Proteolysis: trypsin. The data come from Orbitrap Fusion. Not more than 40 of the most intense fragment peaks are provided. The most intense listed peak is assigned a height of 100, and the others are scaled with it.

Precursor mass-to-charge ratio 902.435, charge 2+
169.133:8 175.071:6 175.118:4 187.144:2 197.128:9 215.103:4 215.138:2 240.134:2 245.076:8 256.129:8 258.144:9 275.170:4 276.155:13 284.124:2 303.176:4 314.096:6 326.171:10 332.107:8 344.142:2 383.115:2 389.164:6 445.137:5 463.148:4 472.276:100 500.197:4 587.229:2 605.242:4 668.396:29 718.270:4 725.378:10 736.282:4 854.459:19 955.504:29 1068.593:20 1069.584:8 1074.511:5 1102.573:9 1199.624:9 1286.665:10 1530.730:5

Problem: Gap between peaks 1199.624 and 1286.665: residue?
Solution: For a gap of 87.041, the match is serine (S), with residue mass 87.032.

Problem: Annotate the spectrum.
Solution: 276.155 (y2+) | 472.276 (y4+) | 668.396 (y6+) | 854.459 (y8+) | 955.504 (y9+) | 1068.593 (y10+) | 1199.624 (y11+) | 1286.665 (y12+) | 1530.730 (y14+) | 175.071 (b2+) | 389.164 (b4+) | 605.242 (b6+) | 736.282 (b7+) | 258.144 (y2-H2O+) | 256.129 (b3-H2O+) | 500.197 (b5-H2O+) | 587.229 (b6-H2O+) | 718.270 (b7-H2O+) | 169.133 (internal PV-CO) | 187.144 (internal IT-CO) | 197.128 (internal PV) | 215.103 (internal VD) | 215.138 (internal IT) | 245.076 (internal DE) | 284.124 (internal GEP) | 314.096 (internal DES-H2O) | 326.171 (internal EPV) | 332.107 (internal DES) | 344.142 (internal VDE) | 463.148 (internal DESM)

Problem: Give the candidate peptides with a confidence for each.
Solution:
  SSVDESMITGEPVPVEK 99%

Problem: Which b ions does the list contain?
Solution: b2, b4, b6 and b7.

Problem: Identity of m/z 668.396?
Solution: That peak, m/z 668.396, is y6+: the last 6 residues (PVPVEK), charge 1+.

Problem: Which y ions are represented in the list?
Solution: y2, y4, y6, y8, y9, y10, y11, y12 and y14.

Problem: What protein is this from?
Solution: Copper-translocating P-type ATPase (SPOA0365, Q5LKL6, Ruegeria pomeroyi), residues 317 to 333.